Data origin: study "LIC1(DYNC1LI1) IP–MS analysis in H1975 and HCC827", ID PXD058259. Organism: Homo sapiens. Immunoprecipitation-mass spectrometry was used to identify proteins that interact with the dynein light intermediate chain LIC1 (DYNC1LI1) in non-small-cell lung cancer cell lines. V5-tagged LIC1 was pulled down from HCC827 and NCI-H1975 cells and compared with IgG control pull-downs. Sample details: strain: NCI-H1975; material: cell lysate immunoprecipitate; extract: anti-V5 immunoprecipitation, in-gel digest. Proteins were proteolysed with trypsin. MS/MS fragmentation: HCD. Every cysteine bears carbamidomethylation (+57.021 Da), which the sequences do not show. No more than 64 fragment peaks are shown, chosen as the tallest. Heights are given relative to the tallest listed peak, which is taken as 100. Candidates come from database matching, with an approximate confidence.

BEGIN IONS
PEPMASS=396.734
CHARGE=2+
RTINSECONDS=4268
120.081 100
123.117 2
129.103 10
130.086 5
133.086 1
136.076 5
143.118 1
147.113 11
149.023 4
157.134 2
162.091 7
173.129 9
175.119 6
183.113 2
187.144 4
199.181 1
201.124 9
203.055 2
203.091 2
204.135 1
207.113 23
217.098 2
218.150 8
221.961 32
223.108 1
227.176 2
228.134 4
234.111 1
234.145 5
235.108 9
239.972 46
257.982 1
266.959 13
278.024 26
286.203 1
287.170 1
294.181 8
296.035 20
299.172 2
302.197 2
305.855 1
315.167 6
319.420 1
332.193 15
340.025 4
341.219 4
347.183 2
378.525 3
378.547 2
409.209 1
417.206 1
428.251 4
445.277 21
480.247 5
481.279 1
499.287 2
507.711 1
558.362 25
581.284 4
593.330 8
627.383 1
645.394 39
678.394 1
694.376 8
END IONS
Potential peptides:
1. FSLLNAK (50%)
2. FSILNAK (50%)
Annotated peaks, assuming the first: immonium F = 120.081; y6 = 645.394; y5 = 558.362; a2 = 207.113; y4 = 445.277; y3 = 332.193; y1 = 147.113; y1-H2O = 129.103; y2-NH3 = 201.124; b2 = 235.108; y2 = 218.150; y3-NH3 = 315.167; y1-NH3 = 130.086; int LN = 228.134; y4-NH3 = 428.251; int LLN = 341.219; int LL = 227.176; int LNA = 299.172; b2-H2O = 217.098; y6-H2O = 627.383; int LL-CO = 199.181